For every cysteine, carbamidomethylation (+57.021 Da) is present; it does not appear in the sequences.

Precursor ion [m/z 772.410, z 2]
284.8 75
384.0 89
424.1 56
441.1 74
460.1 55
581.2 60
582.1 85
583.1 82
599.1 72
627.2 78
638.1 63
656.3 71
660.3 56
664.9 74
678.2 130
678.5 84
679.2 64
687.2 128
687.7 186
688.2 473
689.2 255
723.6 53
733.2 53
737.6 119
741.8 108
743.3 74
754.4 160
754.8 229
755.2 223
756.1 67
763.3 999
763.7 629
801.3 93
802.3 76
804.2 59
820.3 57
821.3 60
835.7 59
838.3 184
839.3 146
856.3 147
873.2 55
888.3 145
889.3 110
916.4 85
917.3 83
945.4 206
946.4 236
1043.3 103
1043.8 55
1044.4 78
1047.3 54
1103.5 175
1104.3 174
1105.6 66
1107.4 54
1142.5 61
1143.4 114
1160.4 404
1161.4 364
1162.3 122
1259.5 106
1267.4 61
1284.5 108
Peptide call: AVNVGGTGSLPMAELK (confidence 99%)
Modifications: none
Molecular formula: C66H114N18O22S
Calculated monoisotopic mass: 1542.8076 Da
Precursor neutral mass: 1542.805 Da
Peak annotations: b4 at 384.0, b5-NH3 at 424.1, b5 at 441.1, y4 at 460.1, b7-H2O at 581.2, b7-NH3 at 582.1, b7 at 599.1, b8-H2O at 638.1, b8 at 656.3, y14-H2O++ at 678.2, y14++ at 687.7, y6 at 688.2, y6 isotope at 689.2, b9 at 743.3, prec-H2O++ at 763.3, y7 at 801.3, b10-H2O at 838.3, b10 at 856.3, y8 at 888.3, y9 at 945.4, y11 at 1103.5, y12-H2O at 1142.5, y12-NH3 at 1143.4, y12 at 1160.4, y12 isotope at 1161.4, y13 at 1259.5, b14-NH3 at 1267.4, b14 at 1284.5

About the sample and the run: The sample was prepared from Rhizobium cf. leguminosarum. Conditions of this sample: material: whole cell lysate; treatment: sulfoquinovose. The proteins had been digested by trypsin. Peptides were fragmented with CID and the spectra were recorded on LTQ Orbitrap Elite. Expect fragment mass errors of up to 0.5 m/z.